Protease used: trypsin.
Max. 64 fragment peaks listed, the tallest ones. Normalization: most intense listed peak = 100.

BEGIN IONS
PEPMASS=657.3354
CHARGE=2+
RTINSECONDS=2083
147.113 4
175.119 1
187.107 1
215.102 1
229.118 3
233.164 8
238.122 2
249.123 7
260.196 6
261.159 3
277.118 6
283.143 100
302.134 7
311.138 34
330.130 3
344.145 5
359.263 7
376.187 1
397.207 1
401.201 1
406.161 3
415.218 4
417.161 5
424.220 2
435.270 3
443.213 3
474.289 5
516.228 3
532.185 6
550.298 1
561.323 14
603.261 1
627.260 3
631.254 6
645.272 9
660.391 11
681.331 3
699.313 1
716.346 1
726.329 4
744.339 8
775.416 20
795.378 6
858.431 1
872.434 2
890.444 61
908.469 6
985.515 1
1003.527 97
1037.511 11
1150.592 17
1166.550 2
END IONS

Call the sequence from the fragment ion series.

In neutral form, the 2+ precursor at m/z 657.3354 has a mass of 1312.656 Da.

y ladder (C-terminus first), start = water + proton (19.018):
y1 147.113: +128.095 = K
y2 260.196: +113.083 = L/I
y3 359.263: +99.067 = V
y4 474.289: +115.026 = D
y5 561.323: +87.034 = S
y6 660.391: +99.068 = V
y7 775.416: +115.025 = D
y8 890.444: +115.028 = D
y9 1003.527: +113.083 = L/I
y10 1150.592: +147.065 = F
Step from the last y ion to MH+: 163.07 = Y

In the b series, reading runs from the N-terminus and begins at a proton (1.007):
b2 311.138: +310.131 = possibly F + Y (order not shown)
b3 424.220: +113.082 = L/I

The matching sequence is YFLDDVSDVLK, which has a calculated mass of 1312.655 Da. The ladders do not distinguish L from I.

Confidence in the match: very high, 99%
Peaks accounted for: y1 = 147.113, y2 = 260.196, y3 = 359.263, y4 = 474.289, y5 = 561.323, y6 = 660.391, y7 = 775.416, y8 = 890.444, y9 = 1003.527, y10 = 1150.592, b2 = 311.138, b3 = 424.220, y8-H2O = 872.434, y9-H2O = 985.515, a2 = 283.143, internal VS = 187.107, internal DV = 215.102, internal LD = 229.118, internal FL-CO = 233.164, internal FL = 261.159, internal DVS = 302.134, internal DDV = 330.130, internal LDD = 344.145, internal FLD = 376.187, internal VSDV = 401.201, internal SDVL = 415.218, internal DDVS = 417.161, internal LDDV = 443.213
Probably mixed in: FEELNMDLFR [z=2] - y1 = 175.119, b2 = 277.118, b3 = 406.161, y3 = 435.270, y4 = 550.298, y6 = 795.378, y8 = 1037.511, y9 = 1166.550